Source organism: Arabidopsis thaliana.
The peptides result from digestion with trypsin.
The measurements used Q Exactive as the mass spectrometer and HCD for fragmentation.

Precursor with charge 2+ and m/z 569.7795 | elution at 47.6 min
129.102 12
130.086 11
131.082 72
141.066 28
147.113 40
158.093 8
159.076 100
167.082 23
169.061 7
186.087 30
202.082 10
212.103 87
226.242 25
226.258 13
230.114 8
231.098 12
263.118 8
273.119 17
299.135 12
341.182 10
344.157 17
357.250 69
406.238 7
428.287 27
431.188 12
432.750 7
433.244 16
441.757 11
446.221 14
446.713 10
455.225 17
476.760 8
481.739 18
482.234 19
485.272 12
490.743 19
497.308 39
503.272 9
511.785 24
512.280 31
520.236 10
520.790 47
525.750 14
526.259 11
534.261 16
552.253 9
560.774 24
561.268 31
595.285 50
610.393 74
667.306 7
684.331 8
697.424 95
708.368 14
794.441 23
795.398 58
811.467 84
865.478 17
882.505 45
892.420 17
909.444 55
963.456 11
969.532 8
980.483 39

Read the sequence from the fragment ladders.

With m/z 569.7795 and charge 2+, the precursor has a neutral mass of 1137.544 Da.

Start at 19.018 (water plus a proton) and follow the y series from the C-terminus:
y1 147.113: +128.095 = K
y3 357.250: +210.137 = a mass that would fit L/I + P
y4 428.287: +71.037 = A
y5 595.285: +166.998 = S(+79.97)
y6 708.368: +113.083 = L/I
y7 795.398: +87.030 = S
y8 909.444: +114.046 = N
y9 980.483: +71.039 = A
The gap from the last y ion to the whole peptide (MH+) is 158.07, which corresponds to a mass that would fit A + S, or G + T

The b series goes from the N-terminus, and its starting value is a proton (1.007):
b2 159.076: +158.069 = a mass that would fit A + S, or G + T
b3 230.114: +71.038 = A
b4 344.157: +114.043 = N
b5 431.188: +87.031 = S

That gives <gap 158.069>ANSLS[+79.9663]A<gap 210.137>K; these steps do not settle the rest. Mass does not tell L from I, so L stands for either.

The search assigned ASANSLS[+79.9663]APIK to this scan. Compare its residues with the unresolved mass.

AS weighs 158.069, for the gap of 158.069.
PI weighs 210.137, for the gap of 210.137.
Its calculated mass is 1137.543 Da, and the precursor gives 1137.544.

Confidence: 0.99
Assigned peaks:
- 159.076: b2
- 697.424: y7-98
- 212.103: b3-18
- 811.467: y8-98
- 610.393: y6-98
- 131.082: a2
- 357.250: y3
- 795.398: y7
- 909.444: y8
- 595.285: y5
- 520.790: precursor-98(2+)
- 882.505: y9-98
- 147.113: y1
- 980.483: y9
- 497.308: y5-98
- 561.268: precursor-17(2+)
- 186.087: internal AN
- 141.066: b2-18
- 428.287: y4
- 560.774: precursor-18(2+)
- 482.234: y9-17(2+)
- 490.743: y9(2+)
- 481.739: y9-18(2+)
- 273.119: internal SAN
- 344.157: b4
- 455.225: y8(2+)
- 892.420: y8-17
- 534.261: y10(2+)
- 708.368: y6
- 525.750: y10-17(2+)
- 446.221: y8-18(2+)
- 485.272: y10-98(2+)
- 129.102: y1-18
- 431.188: b5
- 130.086: y1-17
- 526.259: b6-18
- 441.757: y9-98(2+)
- 963.456: y9-17
- 446.713: y8-17(2+)
- 202.082: internal NS
- 969.532: y10-98
- 230.114: b3
- 684.331: b8-98
- 158.093: internal AN-28
- 406.238: y8-98(2+)